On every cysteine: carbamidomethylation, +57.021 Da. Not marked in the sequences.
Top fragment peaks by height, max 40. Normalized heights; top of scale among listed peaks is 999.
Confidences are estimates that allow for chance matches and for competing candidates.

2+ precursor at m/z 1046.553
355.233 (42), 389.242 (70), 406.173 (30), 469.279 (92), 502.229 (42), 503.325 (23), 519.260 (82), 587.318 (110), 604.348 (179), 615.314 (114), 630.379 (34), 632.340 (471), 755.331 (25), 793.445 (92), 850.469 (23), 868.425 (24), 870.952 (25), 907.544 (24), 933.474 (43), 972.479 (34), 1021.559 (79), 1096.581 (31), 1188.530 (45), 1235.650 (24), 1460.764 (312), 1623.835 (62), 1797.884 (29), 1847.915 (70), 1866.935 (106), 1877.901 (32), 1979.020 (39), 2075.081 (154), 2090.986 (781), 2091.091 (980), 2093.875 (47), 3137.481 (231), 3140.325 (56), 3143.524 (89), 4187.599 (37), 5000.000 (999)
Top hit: LLQNYPQDIDVYQILEK
Match confidence: 99%
Formula: C96H150N22O30
Calculated monoisotopic mass: 2091.0888 Da
Bond coverage: 10 of 16
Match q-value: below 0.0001
Identified fragments: y3 (389.242), y5 (630.379), y6 (793.445), y10 (1235.650), y12 (1460.764), y13 (1623.835), y15++ (933.474), y16 (1979.020), b3 (355.233), b4 (469.279), b5 (632.340), b8 (972.479), y15-H2O (1847.915), b5-NH3 (615.314), a5 (604.348), int. QNY (406.173), int. LQNY (519.260)

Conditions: Source species: Adineta vaga. The sample: material: whole animal soluble protein extract. The digestion used trypsin. Measured on timsTOF Pro.